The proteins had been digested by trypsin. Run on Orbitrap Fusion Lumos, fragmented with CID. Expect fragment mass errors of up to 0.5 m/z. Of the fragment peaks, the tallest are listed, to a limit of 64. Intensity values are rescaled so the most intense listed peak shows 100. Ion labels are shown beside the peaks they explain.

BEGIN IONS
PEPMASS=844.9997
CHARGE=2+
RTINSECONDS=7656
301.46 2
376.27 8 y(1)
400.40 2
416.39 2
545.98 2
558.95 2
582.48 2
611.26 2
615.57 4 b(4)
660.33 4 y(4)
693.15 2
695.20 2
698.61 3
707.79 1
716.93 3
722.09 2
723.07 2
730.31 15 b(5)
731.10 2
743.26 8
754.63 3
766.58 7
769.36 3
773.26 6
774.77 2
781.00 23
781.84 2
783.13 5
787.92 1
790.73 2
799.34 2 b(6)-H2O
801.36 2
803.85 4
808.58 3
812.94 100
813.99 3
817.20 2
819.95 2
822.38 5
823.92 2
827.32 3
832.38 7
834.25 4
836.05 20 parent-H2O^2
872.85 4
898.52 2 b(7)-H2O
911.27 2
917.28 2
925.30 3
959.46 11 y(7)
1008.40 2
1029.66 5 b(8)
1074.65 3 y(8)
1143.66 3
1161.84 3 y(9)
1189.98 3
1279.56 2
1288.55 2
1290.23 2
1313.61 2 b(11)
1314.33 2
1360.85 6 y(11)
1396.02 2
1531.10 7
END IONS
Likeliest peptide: [+229.1629]-VAQSDSVINGLK[+229.1629]
Conf.: 99%
Elemental formula: C68[13C]8H131N17[15N]2O23; Monoisotopic mass: 1687.9874 Da; Explained intensity: 25%; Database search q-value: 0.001; Stretches of unproven order: A2-Q3, S6-I8, N9-L11